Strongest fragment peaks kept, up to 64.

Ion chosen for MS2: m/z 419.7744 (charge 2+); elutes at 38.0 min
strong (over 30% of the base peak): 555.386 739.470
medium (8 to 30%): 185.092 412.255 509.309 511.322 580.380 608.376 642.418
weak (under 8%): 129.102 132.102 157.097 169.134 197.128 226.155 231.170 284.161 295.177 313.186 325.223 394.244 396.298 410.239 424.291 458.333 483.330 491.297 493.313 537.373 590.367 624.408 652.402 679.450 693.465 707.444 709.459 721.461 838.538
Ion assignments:
ion	m/z
y1	132.10
y2	231.17
y4	458.33
y5	555.39
y6	642.42
y7	739.47
b2	197.13
b3	284.16
b5	509.31
b6	608.38
b7	707.44
y6-H2O	624.41
y7-H2O	721.46
b5-H2O	491.30
b6-H2O	590.37
a2	169.13
a6	580.38
a7	679.45
p	838.54
internal-PS-CO	157.10
internal-PS	185.09
internal-PK	226.16
internal-SPK-H2O	295.18
internal-SPK	313.19
internal-PKV	325.22
internal-PSPK	410.24
internal-SPKV	412.26
internal-PKVV	424.29
Best match: VPSPKVVL (confident)
Elemental formula: C40H71N9O10
Calculated mass: 837.5324 Da
Cleavages seen: 7 of 7
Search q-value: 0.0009
Taxon: Homo sapiens
Order not fixed by the main ion series: none

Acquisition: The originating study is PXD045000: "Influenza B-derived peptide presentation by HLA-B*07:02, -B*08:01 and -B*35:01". This sample is of Homo sapiens origin. The samples were not digested with a protease. Analysis was carried out on Q Exactive.